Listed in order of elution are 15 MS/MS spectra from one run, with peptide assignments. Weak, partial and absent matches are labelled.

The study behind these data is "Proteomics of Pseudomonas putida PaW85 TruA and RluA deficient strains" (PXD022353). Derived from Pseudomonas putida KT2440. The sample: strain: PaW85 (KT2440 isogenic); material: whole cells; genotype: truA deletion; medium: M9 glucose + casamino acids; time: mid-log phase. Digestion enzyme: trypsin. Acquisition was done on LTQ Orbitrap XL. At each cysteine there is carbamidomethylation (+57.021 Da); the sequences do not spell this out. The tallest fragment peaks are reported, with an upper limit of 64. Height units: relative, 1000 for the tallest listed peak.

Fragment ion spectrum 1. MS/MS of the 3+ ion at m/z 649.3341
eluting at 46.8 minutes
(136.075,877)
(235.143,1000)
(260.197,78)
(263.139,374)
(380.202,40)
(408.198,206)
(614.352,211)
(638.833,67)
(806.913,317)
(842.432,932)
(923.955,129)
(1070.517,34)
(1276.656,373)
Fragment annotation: y2 = 260.20 | y5 = 614.35 | y11 = 1276.66 | y11++ = 638.83 | y15++ = 806.91 | y16++ = 842.43 | y17++ = 923.96 | b2 = 263.14 | a2 = 235.14 | imm Y = 136.08
Plausible peptides: {"VYAGAAHPHTAQQPQELK": "90%"}

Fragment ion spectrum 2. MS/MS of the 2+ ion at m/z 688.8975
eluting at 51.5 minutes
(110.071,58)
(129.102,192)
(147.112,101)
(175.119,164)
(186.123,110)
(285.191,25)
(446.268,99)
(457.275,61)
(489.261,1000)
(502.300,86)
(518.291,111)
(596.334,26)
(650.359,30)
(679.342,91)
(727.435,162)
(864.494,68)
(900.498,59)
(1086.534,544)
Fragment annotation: y1 = 147.11 | y7 = 727.44 | y8 = 864.49 | y11++ = 596.33 | b2 = 186.12 | b3 = 285.19 | b6 = 650.36 | y1-H2O = 129.10 | imm H = 110.07
Plausible peptides: {"GKVVEHPAAELVK": "90%"}

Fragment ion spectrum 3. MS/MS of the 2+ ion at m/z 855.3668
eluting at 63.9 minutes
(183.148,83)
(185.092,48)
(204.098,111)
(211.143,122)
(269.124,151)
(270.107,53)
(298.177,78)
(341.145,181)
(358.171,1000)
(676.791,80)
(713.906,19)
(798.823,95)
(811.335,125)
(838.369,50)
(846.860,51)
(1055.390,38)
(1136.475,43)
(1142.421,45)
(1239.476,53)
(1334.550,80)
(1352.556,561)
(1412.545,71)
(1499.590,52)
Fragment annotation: y2 = 204.10 | y4 = 358.17 | y14 = 1412.55 | y15 = 1499.59 | y16++ = 798.82 | b2 = 211.14 | b3 = 298.18 | b11 = 1136.48 | b13 = 1352.56 | b13++ = 676.79 | y4-NH3 = 341.15 | b13-H2O = 1334.55 | a2 = 183.15 | parent-NH3++ = 846.86 | internal-PS = 185.09 | internal-PGN = 269.12
Plausible peptides: {"LPSPTDSEHGDSEPGNA": "90%"}

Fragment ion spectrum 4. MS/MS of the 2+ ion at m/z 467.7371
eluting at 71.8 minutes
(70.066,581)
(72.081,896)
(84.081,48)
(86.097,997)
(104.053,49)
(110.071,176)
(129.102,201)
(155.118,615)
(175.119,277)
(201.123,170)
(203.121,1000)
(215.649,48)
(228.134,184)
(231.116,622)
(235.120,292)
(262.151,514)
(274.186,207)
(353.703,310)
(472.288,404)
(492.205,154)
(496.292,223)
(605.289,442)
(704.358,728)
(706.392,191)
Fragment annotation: y1 = 175.12 | y2 = 262.15 | y4 = 492.21 | y5 = 605.29 | y6 = 704.36 | b2 = 231.12 | a2 = 203.12 | imm V = 72.08 | imm L/I = 86.10 | imm M = 104.05
Plausible peptides: {"VMVIDDSR": "98%"}

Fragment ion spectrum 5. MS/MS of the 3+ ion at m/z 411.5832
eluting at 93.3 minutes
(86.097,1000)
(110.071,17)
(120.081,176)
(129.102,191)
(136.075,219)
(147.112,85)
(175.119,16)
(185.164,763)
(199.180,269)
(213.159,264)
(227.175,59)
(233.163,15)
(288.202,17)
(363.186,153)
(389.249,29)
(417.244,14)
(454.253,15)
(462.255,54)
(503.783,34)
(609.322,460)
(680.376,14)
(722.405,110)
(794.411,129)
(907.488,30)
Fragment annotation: y1 = 147.11 | y4 = 389.25 | y6 = 680.38 | y7 = 794.41 | y8 = 907.49 | y8++ = 454.25 | y9++ = 503.78 | b2 = 227.18 | y1-H2O = 129.10 | a2 = 199.18 | internal-IV-CO = 185.16 | internal-IV = 213.16 | imm L/I = 86.10 | imm Y = 136.08
Plausible peptides: {"LIVLNYQGGKK": "99%"}

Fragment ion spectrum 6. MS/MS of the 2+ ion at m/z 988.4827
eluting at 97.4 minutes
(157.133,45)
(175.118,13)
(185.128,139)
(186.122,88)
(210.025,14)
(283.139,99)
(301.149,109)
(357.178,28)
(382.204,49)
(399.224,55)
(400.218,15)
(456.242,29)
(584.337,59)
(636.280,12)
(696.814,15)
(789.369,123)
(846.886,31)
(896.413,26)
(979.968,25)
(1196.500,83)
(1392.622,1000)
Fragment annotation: y1 = 175.12 | y5 = 636.28 | y10 = 1196.50 | y12 = 1392.62 | y12++ = 696.81 | y14++ = 789.37 | y15++ = 846.89 | y16++ = 896.41 | b2 = 185.13 | b4 = 399.22 | b5 = 456.24 | b6 = 584.34 | a2 = 157.13 | parent-NH3++ = 979.97 | internal-GK = 186.12 | internal-DGK = 301.15 | internal-VDGK = 400.22
Plausible peptides: {"ALVDGKPVCSAEITCAER": "90%"}

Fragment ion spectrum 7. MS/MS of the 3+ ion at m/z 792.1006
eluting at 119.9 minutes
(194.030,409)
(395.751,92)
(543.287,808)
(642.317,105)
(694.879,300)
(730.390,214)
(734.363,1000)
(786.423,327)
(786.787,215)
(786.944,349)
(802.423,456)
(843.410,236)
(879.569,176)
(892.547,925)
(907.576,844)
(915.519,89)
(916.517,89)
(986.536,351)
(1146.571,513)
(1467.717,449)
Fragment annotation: y5 = 543.29 | y7 = 802.42 | y8 = 915.52 | y9 = 986.54 | y10 = 1146.57 | y11++ = 642.32 | y13 = 1467.72 | y13++ = 734.36 | b9 = 907.58 | b13++ = 694.88 | b14++ = 730.39 | b15++ = 786.94 | b17++ = 916.52 | b8-H2O++ = 395.75 | parent-NH3+++ = 786.42
Plausible peptides: {"RALPLAVSVPSHCALMKPAAER": "90%"}

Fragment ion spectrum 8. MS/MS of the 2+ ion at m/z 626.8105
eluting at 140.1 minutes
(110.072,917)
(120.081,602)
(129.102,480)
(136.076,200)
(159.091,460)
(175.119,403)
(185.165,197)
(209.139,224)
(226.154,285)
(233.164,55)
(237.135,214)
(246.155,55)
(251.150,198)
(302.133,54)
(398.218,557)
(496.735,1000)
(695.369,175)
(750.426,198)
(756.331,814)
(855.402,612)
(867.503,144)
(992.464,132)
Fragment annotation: y1 = 175.12 | y6 = 756.33 | y7 = 855.40 | y8 = 992.46 | y8++ = 496.74 | b3 = 398.22 | a2 = 233.16 | internal-HV-CO = 209.14 | internal-HV = 237.14 | internal-LH = 251.15 | imm H = 110.07 | imm F = 120.08
Plausible peptides: {"FLHVSSMFER": "90%"}

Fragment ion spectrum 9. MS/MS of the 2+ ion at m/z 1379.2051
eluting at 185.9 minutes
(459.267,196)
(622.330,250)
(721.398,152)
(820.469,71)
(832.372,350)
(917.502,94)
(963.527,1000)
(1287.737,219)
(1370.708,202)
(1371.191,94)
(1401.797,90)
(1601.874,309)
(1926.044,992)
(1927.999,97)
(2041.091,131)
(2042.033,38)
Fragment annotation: y5 = 459.27 | y6 = 622.33 | y7 = 721.40 | y8 = 820.47 | y12 = 1287.74 | y13 = 1401.80 | y15 = 1601.87 | y18 = 1926.04 | y18++ = 963.53 | y19 = 2041.09 | b7 = 832.37 | parent-NH3++ = 1370.71
Plausible peptides: {"MLMNNLDPQVAENPKELVVYGGIGR": "90%"}

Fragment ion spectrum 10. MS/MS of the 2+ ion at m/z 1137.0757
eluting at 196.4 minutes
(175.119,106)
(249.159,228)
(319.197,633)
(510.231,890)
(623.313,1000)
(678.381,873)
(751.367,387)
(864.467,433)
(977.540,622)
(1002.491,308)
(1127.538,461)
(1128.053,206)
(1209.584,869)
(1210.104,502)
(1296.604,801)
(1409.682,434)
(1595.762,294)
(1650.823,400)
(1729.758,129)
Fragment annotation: y3 = 319.20 | y6 = 678.38 | y12 = 1296.60 | y13 = 1409.68 | y15 = 1650.82 | b5 = 510.23 | b6 = 623.31 | b7 = 751.37 | b9 = 977.54 | b15 = 1595.76
Plausible peptides: {"DGSIHIQLLGMQMGNPYVATK": "90%"}

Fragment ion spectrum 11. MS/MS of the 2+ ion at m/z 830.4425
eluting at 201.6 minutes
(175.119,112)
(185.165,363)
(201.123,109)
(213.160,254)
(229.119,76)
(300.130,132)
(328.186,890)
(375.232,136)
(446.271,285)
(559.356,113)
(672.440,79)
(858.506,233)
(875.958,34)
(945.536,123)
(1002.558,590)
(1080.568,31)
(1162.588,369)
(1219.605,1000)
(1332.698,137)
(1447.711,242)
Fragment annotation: y1 = 175.12 | y3 = 375.23 | y4 = 446.27 | y5 = 559.36 | y6 = 672.44 | y8 = 858.51 | y9 = 945.54 | y10 = 1002.56 | y11 = 1162.59 | y12 = 1219.61 | y13 = 1332.70 | y14 = 1447.71 | b2 = 213.16 | b3 = 328.19 | a2 = 185.17 | internal-SL = 201.12 | internal-LD = 229.12
Plausible peptides: {"VLDLGCGSGELLASLR": "99%"}

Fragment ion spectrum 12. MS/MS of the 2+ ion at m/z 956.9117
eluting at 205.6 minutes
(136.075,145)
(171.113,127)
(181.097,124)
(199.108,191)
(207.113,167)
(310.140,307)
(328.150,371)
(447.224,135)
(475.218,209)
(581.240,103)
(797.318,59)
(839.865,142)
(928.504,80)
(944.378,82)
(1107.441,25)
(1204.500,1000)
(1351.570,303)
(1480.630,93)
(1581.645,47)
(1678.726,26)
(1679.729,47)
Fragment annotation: y5 = 581.24 | y7 = 797.32 | y8 = 944.38 | y9 = 1107.44 | y10 = 1204.50 | y11 = 1351.57 | y12 = 1480.63 | y13 = 1581.65 | y14 = 1678.73 | y14++ = 839.87 | a2 = 207.11 | internal-PT-CO = 171.11 | internal-PT-H2O = 181.10 | internal-PT = 199.11 | internal-PTE-H2O = 310.14 | internal-PTE = 328.15 | internal-PTEF = 475.22 | imm Y = 136.08 | y14 isotope = 1679.73
Plausible peptides: {"AYPTEFPYFTDMGMDK": "99%"}

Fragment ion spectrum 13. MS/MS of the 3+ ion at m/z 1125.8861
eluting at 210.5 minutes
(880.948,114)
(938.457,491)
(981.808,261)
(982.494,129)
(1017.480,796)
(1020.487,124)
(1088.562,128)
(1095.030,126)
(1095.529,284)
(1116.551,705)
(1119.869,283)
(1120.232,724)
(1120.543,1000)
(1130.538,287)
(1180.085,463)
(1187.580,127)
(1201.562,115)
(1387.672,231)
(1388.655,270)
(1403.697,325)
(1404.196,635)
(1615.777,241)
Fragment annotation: y9 = 1017.48 | y10 = 1116.55 | y11 = 1187.58 | y13 = 1387.67 | y15 = 1615.78 | y26++ = 1403.70 | b16++ = 880.95 | b17++ = 938.46 | b20++ = 1095.03 | b21++ = 1130.54 | b22++ = 1180.09 | parent-H2O+++ = 1119.87 | parent-NH3+++ = 1120.23 | b20++ isotope = 1095.53 | y26++ isotope = 1404.20
Plausible peptides: {"GFLDHGDEAMKPLVLHDIAEAVGMHESTISR": "60%", "other": "40%"}

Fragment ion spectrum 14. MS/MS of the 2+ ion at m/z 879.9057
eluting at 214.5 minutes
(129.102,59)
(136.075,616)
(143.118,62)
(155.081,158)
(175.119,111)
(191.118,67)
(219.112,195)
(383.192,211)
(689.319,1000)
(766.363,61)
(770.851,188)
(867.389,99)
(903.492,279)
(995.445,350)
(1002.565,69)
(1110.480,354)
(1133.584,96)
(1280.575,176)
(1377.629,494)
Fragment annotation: y1 = 175.12 | y6 = 867.39 | y8 = 995.45 | y9 = 1110.48 | y11 = 1280.58 | y12 = 1377.63 | y12++ = 689.32 | y13++ = 770.85 | b2 = 219.11 | a2 = 191.12 | internal-PG = 155.08 | internal-PGID = 383.19 | imm Y = 136.08
Plausible peptides: {"FAYPGIDGAFNNWMR": "99%"}

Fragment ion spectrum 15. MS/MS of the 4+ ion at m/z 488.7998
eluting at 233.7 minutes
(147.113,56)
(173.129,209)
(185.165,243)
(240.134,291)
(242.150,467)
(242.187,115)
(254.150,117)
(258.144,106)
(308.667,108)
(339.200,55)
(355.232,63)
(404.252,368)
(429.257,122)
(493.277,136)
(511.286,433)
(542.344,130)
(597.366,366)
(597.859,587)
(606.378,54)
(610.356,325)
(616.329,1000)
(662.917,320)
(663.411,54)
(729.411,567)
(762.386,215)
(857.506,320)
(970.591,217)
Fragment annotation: y1 = 147.11 | y4 = 404.25 | y6 = 616.33 | y6++ = 308.67 | y7 = 729.41 | y8 = 857.51 | y8++ = 429.26 | y9 = 970.59 | y10++ = 542.34 | y11++ = 606.38 | y12++ = 662.92 | b3 = 258.14 | y11-H2O++ = 597.37 | y11-NH3++ = 597.86 | b3-H2O = 240.13 | b4-H2O = 339.20 | b6-H2O = 511.29 | b7-H2O = 610.36 | internal-LQ = 242.15 | internal-LK = 242.19 | internal-LQL = 355.23
Plausible peptides: {"VGTVATVLQLLKLPDGTVK": "99%"}